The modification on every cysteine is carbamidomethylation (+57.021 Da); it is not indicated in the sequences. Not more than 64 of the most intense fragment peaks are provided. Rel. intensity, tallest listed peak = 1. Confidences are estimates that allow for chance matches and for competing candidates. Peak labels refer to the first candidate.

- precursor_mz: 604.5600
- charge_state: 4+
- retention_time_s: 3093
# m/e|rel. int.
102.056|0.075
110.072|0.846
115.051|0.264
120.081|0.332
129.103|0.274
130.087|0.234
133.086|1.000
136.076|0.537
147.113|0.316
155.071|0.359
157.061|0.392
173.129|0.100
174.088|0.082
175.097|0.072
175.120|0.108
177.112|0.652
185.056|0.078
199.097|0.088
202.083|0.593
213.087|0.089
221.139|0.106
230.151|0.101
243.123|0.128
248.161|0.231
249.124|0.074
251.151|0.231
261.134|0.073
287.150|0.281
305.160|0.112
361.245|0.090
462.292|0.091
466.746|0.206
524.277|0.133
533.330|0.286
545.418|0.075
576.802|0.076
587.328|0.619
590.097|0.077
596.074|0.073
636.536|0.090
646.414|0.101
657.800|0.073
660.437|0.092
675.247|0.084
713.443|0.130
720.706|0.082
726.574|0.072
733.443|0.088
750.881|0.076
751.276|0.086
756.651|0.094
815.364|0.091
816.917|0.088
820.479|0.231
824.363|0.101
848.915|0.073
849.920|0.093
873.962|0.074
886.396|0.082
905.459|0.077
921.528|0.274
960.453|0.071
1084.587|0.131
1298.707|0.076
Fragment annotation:
y1	147.113
y2	248.161
y3	361.245
y4	462.292
y5	533.330
y6	646.414
y7	733.443
y8	820.479
y9	921.528
y10	1084.587
y16^2+	848.915
y17^2+	905.459
b2	202.083
y1-H2O	129.103
y1-NH3	130.087
y2-H2O	230.151
y16-CH4SO^2+	816.917
b2-NH3	185.056
b13-NH3^2+	657.800
a2	174.088
H immonium	110.072
Y immonium	136.076
Candidate: SNAPVHIDVGGHM(ox)YTSSLATLTK
Match confidence: secure
PTMs: oxidation on M13 | Intensity explained: 41% | Bonds covered: 13 of 22 | Order not shown by the fragments: S1-N2, A3-H6, D8-M13

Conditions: organism=Homo sapiens. The sample: strain: HEK293; material: cells; fraction: 09. Enzyme used for proteolysis: trypsin. Fragmented using HCD.